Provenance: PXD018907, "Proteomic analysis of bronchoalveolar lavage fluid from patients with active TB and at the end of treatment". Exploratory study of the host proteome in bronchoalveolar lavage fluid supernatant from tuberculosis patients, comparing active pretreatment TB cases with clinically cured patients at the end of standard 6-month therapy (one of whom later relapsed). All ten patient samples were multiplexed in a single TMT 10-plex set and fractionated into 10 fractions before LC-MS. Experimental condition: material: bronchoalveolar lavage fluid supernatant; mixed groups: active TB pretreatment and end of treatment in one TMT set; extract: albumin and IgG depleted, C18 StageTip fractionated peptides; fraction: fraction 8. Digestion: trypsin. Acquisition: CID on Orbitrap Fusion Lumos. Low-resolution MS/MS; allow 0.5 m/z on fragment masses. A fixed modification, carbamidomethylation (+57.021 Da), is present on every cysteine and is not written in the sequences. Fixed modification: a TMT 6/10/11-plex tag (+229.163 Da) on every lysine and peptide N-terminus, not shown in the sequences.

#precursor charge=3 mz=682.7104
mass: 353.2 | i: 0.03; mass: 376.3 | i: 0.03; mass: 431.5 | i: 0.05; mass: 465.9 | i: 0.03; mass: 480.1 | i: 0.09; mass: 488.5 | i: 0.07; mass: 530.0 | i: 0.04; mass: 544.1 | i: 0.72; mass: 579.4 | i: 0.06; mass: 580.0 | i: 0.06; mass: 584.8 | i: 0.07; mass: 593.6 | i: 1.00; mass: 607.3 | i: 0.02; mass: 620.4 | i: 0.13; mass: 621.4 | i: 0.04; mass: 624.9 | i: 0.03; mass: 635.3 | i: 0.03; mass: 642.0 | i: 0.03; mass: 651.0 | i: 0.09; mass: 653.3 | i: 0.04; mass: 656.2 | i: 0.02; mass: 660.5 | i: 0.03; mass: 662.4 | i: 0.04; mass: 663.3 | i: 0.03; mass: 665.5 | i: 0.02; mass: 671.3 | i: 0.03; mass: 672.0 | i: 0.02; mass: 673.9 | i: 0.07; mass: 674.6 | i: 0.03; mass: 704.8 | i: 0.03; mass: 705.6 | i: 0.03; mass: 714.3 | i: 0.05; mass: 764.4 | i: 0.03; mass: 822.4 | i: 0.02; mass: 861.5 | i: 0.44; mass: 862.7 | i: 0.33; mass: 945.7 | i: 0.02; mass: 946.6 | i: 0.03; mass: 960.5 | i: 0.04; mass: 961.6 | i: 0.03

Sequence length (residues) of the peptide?
The peptide is 15 residues long.

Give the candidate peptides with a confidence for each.
NVTYGGHQVPGSPFK
Conf.: 0.99
Other possibilities: none in contention

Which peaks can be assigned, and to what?
376.3 -> y_1, 480.1 -> b_7^2, 544.1 -> b_8^2 or b_3, 593.6 -> b_9^2, 620.4 -> y_3, 621.4 -> y_3 M+1, 861.5 -> y_6, 960.5 -> y_7, 961.6 -> y_7 M+1